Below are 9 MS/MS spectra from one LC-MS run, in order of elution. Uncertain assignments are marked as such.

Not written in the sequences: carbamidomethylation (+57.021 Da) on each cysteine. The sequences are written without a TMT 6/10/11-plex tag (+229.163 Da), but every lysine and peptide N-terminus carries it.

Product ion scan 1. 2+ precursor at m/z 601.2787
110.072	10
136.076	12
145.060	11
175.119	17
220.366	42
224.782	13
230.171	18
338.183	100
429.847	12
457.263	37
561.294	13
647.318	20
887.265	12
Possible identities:
- GTS[Phospho]PPDYR (0.80)
- GT[Phospho]SPPDYR (0.10)
The site of the modification is ambiguous.
Labelled peaks for the first candidate:
136.08 → imm Y
175.12 → y1
230.17 → tag ion
338.18 → y2
457.26 → b3-H3PO4
647.32 → y5

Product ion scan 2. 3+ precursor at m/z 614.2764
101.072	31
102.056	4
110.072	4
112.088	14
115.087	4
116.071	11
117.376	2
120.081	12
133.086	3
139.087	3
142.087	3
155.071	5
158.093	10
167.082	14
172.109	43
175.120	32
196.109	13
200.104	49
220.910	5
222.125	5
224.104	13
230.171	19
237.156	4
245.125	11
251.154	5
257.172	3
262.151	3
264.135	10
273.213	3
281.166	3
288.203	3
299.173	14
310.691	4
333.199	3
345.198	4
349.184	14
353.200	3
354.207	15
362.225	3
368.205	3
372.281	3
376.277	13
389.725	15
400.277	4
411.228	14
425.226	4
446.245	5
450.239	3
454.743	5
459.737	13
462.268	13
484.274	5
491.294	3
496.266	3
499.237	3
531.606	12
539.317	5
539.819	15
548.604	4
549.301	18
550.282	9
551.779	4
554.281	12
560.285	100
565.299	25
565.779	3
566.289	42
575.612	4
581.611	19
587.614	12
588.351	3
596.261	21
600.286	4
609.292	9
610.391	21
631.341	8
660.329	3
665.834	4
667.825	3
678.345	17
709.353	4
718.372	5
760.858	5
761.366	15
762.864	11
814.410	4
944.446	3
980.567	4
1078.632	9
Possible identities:
- DRFSNS[Phospho]M[Oxidation]ESLSSR (0.99)
Chemical formula: C68[13C]4H119N21[15N]O30PS
Labelled peaks:
102.06 → imm E
112.09 → imm R-NH3
120.08 → imm F
158.09 → y1-NH3
175.12 → y1
230.17 → tag ion
245.13 → y2-NH3
251.15 → b2(2+)
262.15 → y2
345.20 → b1
349.18 → y3
368.21 → b4(2+)
425.23 → b5(2+)
459.74 → b6-H3PO4(2+)
462.27 → y4
484.27 → b2-NH3
549.30 → y5
631.34 → b3-NH3
660.33 → y6-H2O
678.35 → y6
718.37 → b4-NH3

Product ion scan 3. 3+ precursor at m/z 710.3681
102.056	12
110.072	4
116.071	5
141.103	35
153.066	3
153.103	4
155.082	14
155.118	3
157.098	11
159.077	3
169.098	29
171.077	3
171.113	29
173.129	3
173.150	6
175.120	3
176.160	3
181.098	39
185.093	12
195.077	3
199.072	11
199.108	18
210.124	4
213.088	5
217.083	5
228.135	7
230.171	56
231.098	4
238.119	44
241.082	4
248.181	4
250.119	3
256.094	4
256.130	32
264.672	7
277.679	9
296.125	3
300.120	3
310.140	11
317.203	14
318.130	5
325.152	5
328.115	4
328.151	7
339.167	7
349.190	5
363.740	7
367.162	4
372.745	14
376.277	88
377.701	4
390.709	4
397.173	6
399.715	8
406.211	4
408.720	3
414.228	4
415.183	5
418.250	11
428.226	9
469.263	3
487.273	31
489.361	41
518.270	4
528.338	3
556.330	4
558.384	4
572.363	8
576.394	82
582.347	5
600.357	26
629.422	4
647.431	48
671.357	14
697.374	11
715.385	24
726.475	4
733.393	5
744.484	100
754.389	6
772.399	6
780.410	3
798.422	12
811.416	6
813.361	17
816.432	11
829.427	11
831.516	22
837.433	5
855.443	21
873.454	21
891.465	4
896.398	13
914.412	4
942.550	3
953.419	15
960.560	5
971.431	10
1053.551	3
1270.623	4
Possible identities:
- STS[Phospho]IDTGPTESPASLK (0.99)
Chemical formula: C82[13C]8H152N19[15N]2O35P
Labelled peaks:
102.06 → imm E
141.10 → internal PA-CO
155.08 → internal GP
157.10 → internal SP-CO
159.08 → internal TG
169.10 → internal PA
171.11 → internal PT-CO
181.10 → internal PT-H2O
185.09 → internal SP
199.07 → internal DT-H2O
199.11 → internal PT
213.09 → internal TE-H2O
217.08 → internal DT
230.17 → tag ion
231.10 → internal TE
238.12 → internal TGP-H2O
256.13 → internal TGP
300.12 → internal TES-H2O
310.14 → internal PTE-H2O
317.20 → b1
318.13 → internal TES
328.15 → internal PTE
363.74 → y5-H2O(2+)
372.75 → y5(2+)
376.28 → y1
415.18 → internal PTES
418.25 → b2
487.27 → b3-H3PO4
489.36 → y2
558.38 → y3-H2O
576.39 → y3
600.36 → b4-H3PO4
629.42 → y4-H2O
647.43 → y4
715.39 → b5-H3PO4
726.48 → y5-H2O
744.48 → y5
813.36 → b5
816.43 → b6-H3PO4
831.52 → y6
873.45 → b7-H3PO4
896.40 → b6-H2O
914.41 → b6
942.55 → y7-H2O
953.42 → b7-H2O
960.56 → y7
971.43 → b7

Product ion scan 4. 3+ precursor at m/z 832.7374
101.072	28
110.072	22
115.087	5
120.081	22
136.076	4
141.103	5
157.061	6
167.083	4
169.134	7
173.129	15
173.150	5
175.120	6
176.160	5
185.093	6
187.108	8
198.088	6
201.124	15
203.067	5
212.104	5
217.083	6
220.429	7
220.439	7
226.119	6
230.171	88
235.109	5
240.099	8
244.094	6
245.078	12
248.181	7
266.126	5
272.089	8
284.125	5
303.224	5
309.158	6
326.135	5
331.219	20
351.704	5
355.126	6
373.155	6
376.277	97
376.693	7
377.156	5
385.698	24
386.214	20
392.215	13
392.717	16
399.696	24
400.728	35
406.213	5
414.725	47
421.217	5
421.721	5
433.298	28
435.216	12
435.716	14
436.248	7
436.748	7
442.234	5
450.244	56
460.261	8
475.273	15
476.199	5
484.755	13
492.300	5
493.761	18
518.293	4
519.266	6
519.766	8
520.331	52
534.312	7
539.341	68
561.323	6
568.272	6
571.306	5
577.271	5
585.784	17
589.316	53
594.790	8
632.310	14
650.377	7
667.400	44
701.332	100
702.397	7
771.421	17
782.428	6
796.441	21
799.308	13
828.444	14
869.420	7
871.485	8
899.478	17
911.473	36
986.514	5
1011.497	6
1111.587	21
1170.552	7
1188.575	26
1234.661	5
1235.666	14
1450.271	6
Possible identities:
- TGSNIS[Phospho]GASSDVSLDEQYK (0.99)
Chemical formula: C96[13C]8H169N24[15N]2O42P
Labelled peaks:
101.07 → imm Q
136.08 → imm Y
230.17 → tag ion
303.22 → a1
331.22 → b1
376.28 → y1
475.27 → b3
539.34 → y2
561.32 → a4
571.31 → b4-H2O
589.32 → b4
650.38 → y3-NH3
667.40 → y3
702.40 → b5
771.42 → b6-H3PO4
796.44 → y4
828.44 → b7-H3PO4
899.48 → b8-H3PO4
911.47 → y5
986.51 → b9-H3PO4
1111.59 → y7
1188.58 → b11-H3PO4

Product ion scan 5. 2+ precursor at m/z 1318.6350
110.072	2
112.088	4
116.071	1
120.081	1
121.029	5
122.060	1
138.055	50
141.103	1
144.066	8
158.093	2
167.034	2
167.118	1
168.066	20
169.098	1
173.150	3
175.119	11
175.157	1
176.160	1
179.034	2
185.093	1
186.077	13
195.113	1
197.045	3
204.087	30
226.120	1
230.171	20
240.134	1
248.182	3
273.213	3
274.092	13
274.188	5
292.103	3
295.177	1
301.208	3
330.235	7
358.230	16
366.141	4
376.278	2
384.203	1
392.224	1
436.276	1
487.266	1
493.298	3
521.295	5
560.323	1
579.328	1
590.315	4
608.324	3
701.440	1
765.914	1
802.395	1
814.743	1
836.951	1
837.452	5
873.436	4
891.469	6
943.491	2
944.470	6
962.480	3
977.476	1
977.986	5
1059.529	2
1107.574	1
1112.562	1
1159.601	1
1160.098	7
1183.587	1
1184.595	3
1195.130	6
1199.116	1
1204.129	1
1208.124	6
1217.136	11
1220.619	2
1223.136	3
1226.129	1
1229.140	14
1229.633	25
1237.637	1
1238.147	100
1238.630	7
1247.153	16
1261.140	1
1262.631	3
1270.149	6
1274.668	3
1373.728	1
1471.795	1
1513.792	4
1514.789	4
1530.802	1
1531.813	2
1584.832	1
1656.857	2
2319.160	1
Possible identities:
- QYS[Phospho]M[Oxidation]EAAPAAPFRPSQGFLSR (0.90)
Chemical formula: C111[13C]4H176N30[15N]O36PS
Labelled peaks:
112.09 → imm R-NH3
120.08 → imm F
158.09 → y1-NH3
175.12 → y1
230.17 → tag ion
330.24 → a1
358.23 → b1
493.30 → a2
521.30 → b2
579.33 → y5
590.32 → b3-H3PO4
765.91 → y14(2+)
836.95 → y16(2+)
891.47 → y8
1274.67 → y11-NH3
1513.79 → y14-NH3
1514.79 → y14-NH3 M+1
1584.83 → y15-NH3

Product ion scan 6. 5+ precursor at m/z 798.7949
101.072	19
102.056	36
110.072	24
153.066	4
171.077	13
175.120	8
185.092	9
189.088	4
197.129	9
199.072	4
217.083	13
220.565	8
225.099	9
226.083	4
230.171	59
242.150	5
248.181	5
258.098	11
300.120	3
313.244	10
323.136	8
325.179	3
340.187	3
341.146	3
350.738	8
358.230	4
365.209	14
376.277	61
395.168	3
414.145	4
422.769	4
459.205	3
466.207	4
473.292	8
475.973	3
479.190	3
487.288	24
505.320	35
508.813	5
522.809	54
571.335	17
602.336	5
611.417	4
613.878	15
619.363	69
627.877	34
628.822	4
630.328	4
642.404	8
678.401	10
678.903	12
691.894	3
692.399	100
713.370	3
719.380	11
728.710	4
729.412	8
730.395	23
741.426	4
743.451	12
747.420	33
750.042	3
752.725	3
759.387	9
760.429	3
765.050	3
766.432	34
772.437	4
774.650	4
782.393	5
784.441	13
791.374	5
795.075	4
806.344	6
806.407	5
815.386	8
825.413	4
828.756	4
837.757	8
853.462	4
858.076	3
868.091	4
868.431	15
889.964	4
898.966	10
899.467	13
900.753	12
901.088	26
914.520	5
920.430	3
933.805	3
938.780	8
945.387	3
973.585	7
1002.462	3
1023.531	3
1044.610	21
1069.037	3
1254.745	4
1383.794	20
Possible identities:
- QKEEAPLEPSCS[Phospho]PGADHAAGEITSEIQNEK (0.90)
Chemical formula: C157[13C]12H273N41[15N]3O62PS
Labelled peaks:
101.07 → imm Q
102.06 → imm E
110.07 → imm H
171.08 → internal TS-H2O
185.09 → internal PS
189.09 → internal TS
199.07 → internal SE-H2O
217.08 → internal SE
230.17 → tag ion
242.15 → internal IQ
340.19 → internal PLE
341.15 → internal PGAD
358.23 → b1
365.21 → y4-H2O(2+)
376.28 → y1
395.17 → internal ADHA
422.77 → b3(2+)
487.29 → b4(2+)
505.32 → y2
522.81 → b5(2+)
571.34 → b6(2+)
602.34 → y3-NH3
619.36 → y3
627.88 → b7(2+)
692.40 → b8(2+)
729.41 → y4-H2O
730.40 → y4-NH3
747.42 → y4
784.44 → b10(2+)
791.37 → b17(3+)
898.97 → b12-H3PO4(2+)
899.47 → b12-H3PO4(2+) M+1
900.75 → b21(3+)
901.09 → b21(3+) M+1
1044.61 → b5
1069.04 → b16-H3PO4(2+)
1254.75 → b7
1383.79 → b8

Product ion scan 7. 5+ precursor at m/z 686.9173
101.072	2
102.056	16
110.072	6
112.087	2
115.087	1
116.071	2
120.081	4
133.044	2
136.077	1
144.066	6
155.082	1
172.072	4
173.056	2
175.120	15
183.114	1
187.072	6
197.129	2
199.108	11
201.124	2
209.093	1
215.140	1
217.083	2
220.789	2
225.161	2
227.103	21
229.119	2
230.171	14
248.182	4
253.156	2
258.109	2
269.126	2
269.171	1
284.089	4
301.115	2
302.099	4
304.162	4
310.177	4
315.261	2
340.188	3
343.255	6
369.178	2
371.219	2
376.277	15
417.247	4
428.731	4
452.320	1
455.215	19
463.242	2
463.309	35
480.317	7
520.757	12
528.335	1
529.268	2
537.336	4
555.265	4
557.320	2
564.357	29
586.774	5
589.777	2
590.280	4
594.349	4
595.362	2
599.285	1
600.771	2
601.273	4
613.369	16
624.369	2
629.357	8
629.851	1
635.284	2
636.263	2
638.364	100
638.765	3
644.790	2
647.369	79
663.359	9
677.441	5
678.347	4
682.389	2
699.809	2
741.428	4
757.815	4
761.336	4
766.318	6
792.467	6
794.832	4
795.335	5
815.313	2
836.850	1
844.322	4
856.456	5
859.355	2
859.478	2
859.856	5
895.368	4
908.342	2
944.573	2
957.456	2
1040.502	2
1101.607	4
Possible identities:
- LHGGFDS[Phospho]DCSEDGEALNGEPELDLTSK (0.99)
Chemical formula: C135[13C]8H223N34[15N]2O57PS
Labelled peaks:
102.06 → imm E
110.07 → imm H
120.08 → imm F
133.04 → imm C(cam)
230.17 → tag ion
258.11 → internal GEA
269.17 → b3(2+)
284.09 → internal EDG-H2O
301.12 → internal NGE
302.10 → internal EDG
315.26 → a1
340.19 → internal PEL
343.26 → b1
371.22 → b5(2+)
376.28 → y1
428.73 → b6(2+)
452.32 → a2
455.22 → internal PELD
463.24 → b7-H3PO4(2+)
463.31 → y2
480.32 → b2
520.76 → b8-H3PO4(2+)
537.34 → b3
557.32 → y8-H2O(2+)
564.36 → y3
600.77 → b9-H3PO4(2+)
677.44 → y4
741.43 → b5
766.32 → b12-H3PO4(2+)
792.47 → y5
794.83 → b13-H3PO4(2+)
795.34 → b13-H3PO4(2+) M+1
815.31 → b12(2+)
856.46 → b6
859.36 → b14-H3PO4(2+)
908.34 → b14(2+)
1040.50 → b8-H3PO4

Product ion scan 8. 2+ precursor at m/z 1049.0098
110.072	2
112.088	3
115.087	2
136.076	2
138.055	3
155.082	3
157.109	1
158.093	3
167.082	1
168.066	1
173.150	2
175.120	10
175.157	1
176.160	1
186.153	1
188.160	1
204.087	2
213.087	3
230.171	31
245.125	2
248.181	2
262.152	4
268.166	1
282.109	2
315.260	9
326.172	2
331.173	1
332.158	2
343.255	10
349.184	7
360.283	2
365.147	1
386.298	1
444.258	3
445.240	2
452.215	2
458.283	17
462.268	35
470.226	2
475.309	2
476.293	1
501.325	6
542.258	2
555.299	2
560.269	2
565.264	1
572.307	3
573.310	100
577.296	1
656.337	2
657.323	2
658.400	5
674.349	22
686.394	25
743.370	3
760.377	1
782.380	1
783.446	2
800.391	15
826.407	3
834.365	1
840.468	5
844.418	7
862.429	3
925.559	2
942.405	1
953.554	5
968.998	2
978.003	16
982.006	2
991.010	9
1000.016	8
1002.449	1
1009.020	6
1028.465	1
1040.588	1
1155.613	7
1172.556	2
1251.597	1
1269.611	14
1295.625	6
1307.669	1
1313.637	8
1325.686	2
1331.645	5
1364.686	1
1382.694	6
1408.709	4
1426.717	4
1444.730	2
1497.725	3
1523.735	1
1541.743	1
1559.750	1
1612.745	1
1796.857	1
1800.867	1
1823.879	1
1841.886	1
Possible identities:
- IDDIPGLSDTS[Phospho]PDLSSR (0.95)
Chemical formula: C82[13C]4H143N21[15N]O36P
Labelled peaks:
112.09 → imm R-NH3
155.08 → internal PG
157.11 → y1-H2O
158.09 → y1-NH3
175.12 → y1
213.09 → internal PD
230.17 → tag ion
245.13 → y2-NH3
262.15 → y2
268.17 → internal IPG
315.26 → a1
326.17 → internal DIP
331.17 → y3-H2O
332.16 → y3-NH3
343.26 → b1
349.18 → y3
444.26 → y4-H2O
445.24 → y4-NH3
458.28 → b2
462.27 → y4
470.23 → internal PGLSD
555.30 → b3-H2O
560.27 → y5-NH3
573.31 → b3
577.30 → y5
656.34 → y6-H2O
657.32 → y6-NH3
658.40 → a4
674.35 → y6
686.39 → b4
743.37 → y7-H3PO4
783.45 → b5
840.47 → b6
844.42 → y8-H3PO4
925.56 → a7
953.55 → b7
1000.02 → precursor-H3PO4(2+)
1040.59 → b8
1155.61 → b9
1313.64 → y13-H3PO4
1325.69 → b11-H3PO4
1426.72 → y14-H3PO4
1541.74 → y15-H3PO4

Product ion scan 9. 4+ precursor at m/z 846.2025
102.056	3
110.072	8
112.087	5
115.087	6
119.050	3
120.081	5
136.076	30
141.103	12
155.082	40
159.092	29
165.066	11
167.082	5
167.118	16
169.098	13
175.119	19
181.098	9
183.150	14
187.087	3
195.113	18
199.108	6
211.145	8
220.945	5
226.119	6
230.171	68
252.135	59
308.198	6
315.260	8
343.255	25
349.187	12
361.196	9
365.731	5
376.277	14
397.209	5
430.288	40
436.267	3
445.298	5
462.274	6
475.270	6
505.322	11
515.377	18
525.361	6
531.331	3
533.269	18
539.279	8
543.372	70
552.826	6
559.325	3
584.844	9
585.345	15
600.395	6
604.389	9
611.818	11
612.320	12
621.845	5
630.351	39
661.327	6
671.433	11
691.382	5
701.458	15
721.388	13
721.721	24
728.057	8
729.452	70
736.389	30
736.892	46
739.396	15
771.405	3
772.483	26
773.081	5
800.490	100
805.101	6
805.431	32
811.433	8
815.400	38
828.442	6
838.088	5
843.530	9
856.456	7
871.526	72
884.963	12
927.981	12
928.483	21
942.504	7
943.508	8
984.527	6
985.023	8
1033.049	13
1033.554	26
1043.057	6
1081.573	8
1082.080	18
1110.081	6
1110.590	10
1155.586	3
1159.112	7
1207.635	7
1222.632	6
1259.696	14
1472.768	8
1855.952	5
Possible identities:
- LSLWAAPPGPPLSGGLS[Phospho]PDSKPGGAPSSSR (0.75)
- LSLWAAPPGPPLS[Phospho]GGLSPDSKPGGAPSSSR (0.25)
The site of the modification is ambiguous.
Labelled peaks for the first candidate:
112.09 → imm R-NH3
141.10 → internal AP-CO
155.08 → internal PG
159.09 → imm W
167.12 → internal PP-CO
169.10 → internal AP
175.12 → y1
183.15 → internal PL-CO
195.11 → internal PP
211.15 → internal PL
226.12 → internal GAP
230.17 → tag ion
252.14 → internal PPG
308.20 → internal PPL
315.26 → a1
343.26 → b1
349.19 → y3
430.29 → b2
445.30 → internal SK
462.27 → internal PGPPL
515.38 → a3
525.36 → b3-H2O
533.27 → y5
543.37 → b3
559.33 → internal PPGPPL
630.35 → y11(2+)
661.33 → y7
701.46 → a4
729.45 → b4
736.39 → y13(2+)
736.89 → y13(2+) M+1
800.49 → b5
815.40 → y9
843.53 → a6
871.53 → b6
927.98 → y18-H3PO4(2+)
928.48 → y18-H3PO4(2+) M+1
984.53 → y19-H3PO4(2+)
985.02 → y19-H3PO4(2+) M+1
1033.05 → y20-H3PO4(2+)
1033.55 → y20-H3PO4(2+) M+1
1081.57 → y21-H3PO4(2+)
1082.08 → y21-H3PO4(2+) M+1
1110.08 → y22-H3PO4(2+)
1110.59 → y22-H3PO4(2+) M+1
1259.70 → y11

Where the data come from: Sample from Mus musculus. Sample details: method: TMT labelled, phosphopeptide enrichment, LC-MS/MS. The proteins were cleaved with trypsin. The fragments were produced by HCD.